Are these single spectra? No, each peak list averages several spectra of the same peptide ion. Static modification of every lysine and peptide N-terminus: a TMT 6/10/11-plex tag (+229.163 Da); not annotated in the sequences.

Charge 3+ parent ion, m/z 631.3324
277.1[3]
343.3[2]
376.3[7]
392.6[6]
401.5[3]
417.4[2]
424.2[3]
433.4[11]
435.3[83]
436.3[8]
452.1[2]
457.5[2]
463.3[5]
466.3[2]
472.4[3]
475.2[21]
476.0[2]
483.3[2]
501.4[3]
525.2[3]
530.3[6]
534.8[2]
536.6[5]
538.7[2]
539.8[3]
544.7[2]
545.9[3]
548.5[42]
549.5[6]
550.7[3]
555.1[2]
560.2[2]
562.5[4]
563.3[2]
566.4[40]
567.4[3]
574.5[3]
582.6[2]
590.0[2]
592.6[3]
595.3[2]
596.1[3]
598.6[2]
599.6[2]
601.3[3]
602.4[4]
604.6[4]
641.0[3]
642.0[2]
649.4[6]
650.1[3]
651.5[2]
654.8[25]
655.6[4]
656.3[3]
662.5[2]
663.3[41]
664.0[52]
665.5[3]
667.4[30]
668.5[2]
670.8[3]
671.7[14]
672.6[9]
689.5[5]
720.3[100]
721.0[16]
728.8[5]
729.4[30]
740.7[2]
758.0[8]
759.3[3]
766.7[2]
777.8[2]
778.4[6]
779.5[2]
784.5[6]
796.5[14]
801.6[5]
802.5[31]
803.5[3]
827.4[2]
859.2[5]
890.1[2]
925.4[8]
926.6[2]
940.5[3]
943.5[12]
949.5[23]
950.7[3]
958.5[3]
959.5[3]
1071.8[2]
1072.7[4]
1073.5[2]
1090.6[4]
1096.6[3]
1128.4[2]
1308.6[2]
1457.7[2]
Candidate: ISATSIFFETMPYR 99%
PTMs: only the fixed ones; Monoisotopic mass: 1890.9753 Da; Backbone bonds with an ion: 9 of 13
What each peak is: [(343.3, "b1"), (435.3, "y3"), (436.3, "y3 isotope"), (472.4, "y7^2"), (475.2, "b7^2"), (501.4, "b3"), (545.9, "y8^2"), (566.4, "y4"), (567.4, "y4 isotope"), (574.5, "a4"), (649.4, "y5-H2O"), (654.8, "b10-H2O^2"), (664.0, "b10^2"), (667.4, "y5"), (668.5, "y5 isotope"), (689.5, "b5"), (720.3, "b11-H2O^2"), (729.4, "b11^2"), (784.5, "b6-H2O"), (796.5, "y6"), (802.5, "b6"), (803.5, "b6 isotope"), (925.4, "y7-H2O"), (926.6, "y7-H2O isotope"), (943.5, "y7"), (949.5, "b7"), (1090.6, "y8"), (1096.6, "b8")]

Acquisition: Organism: Zea mays. How were the ions fragmented? By CID. Fragment masses are of low resolution, good to about 0.5 m/z.